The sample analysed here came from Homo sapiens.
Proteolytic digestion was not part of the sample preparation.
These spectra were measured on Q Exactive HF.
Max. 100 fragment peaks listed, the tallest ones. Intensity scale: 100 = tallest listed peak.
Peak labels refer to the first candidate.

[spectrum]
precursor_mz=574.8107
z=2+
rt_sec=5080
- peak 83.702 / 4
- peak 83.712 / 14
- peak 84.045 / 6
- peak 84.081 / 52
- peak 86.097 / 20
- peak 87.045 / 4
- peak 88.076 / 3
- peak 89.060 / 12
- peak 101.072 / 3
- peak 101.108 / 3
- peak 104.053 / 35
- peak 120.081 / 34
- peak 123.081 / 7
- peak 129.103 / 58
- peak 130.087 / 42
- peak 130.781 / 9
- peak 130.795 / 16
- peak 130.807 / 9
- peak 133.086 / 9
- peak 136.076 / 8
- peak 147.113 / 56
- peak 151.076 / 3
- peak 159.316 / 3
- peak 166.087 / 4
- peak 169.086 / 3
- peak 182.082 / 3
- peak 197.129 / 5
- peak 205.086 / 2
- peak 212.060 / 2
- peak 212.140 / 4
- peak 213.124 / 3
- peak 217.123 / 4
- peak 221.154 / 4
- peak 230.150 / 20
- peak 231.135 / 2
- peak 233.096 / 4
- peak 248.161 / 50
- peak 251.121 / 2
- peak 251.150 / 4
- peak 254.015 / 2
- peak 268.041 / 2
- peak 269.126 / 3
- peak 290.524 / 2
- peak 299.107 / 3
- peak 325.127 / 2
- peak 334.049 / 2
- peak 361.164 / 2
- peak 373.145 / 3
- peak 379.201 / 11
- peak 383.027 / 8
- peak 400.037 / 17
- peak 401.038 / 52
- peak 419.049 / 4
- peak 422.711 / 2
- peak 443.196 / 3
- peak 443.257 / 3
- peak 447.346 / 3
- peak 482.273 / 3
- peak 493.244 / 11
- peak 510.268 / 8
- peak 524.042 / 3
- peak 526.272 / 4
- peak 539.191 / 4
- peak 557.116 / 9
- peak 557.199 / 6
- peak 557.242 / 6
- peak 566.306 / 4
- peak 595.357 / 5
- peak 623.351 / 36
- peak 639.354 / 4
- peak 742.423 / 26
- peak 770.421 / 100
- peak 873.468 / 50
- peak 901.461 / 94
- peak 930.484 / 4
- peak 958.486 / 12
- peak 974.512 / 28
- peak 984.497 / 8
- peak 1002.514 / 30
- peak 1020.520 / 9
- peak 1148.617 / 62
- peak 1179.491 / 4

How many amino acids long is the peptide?
9 amino acid residues.

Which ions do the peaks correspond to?
84.045	a1+
84.081	imm K-NH3
86.097	imm L/I
101.072	imm Q
101.108	imm K
104.053	imm M
120.081	imm F
129.103	y1-H2O+
130.087	y1-NH3+
147.113	y1+
197.129	a2+
230.150	y2-H2O+
231.135	y2-NH3+
233.096	int(MT)
248.161	y2+
379.201	y3+
482.273	a4+
493.244	b4-NH3+
510.268	b4+
526.272	y4+
595.357	a5+
623.351	b5+
639.354	y5+
742.423	a6+
770.421	b6+
873.468	a7+
901.461	b7+
974.512	a8+
984.497	b8-H2O+
1002.514	b8+
1148.617	p+

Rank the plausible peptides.
[Gln->pyro-Glu]-QIRELFMTK [near certain]

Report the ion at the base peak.
m/z 770.421 is due to b6+, that is, the first 6 residues (QIRELF), charge 1+.

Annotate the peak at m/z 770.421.
At m/z 770.421 the ion is b6+, which denotes the first 6 residues (QIRELF), charge 1+.

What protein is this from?
Lysosomal-trafficking regulator (LYST, Q99698), residues 1721 to 1729.